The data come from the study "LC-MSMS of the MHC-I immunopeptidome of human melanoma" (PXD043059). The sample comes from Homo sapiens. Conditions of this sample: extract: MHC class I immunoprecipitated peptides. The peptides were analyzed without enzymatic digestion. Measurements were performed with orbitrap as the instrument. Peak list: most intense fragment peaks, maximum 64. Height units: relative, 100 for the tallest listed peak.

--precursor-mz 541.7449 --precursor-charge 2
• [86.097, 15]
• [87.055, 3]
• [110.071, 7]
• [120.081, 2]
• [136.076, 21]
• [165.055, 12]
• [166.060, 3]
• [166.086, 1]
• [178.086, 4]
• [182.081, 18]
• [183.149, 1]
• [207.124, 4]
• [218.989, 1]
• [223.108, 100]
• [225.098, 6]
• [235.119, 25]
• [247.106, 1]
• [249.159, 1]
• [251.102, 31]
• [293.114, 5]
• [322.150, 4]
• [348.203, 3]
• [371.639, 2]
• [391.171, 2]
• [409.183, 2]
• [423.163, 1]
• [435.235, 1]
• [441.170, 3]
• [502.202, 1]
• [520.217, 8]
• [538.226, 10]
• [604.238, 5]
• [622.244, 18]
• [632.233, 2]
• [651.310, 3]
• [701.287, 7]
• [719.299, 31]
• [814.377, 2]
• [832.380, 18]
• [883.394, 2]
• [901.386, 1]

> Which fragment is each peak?
182.081 y1 +Y, 622.244 y5, 719.299 y6 +P, 832.380 y7 +L, 251.102 b2 +SY, 293.114 y2-H2O, 604.238 y5-H2O, 701.287 y6-H2O, 814.377 y7-H2O, 883.394 b8-H2O, 223.108 a2, 207.124 internal-PH-CO, 225.098 internal-HS, 235.119 internal-PH, 322.150 internal-PHS, 348.203 internal-LPH, 409.183 internal-PHSS, 435.235 internal-LPHS, 441.170 internal-HSSE, 538.226 internal-PHSSE, 86.097 immonium L/I, 110.071 immonium H, 136.076 immonium Y

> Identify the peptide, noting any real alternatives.
SYLPHSSEY
ID confidence: 99%
Alternatives: none found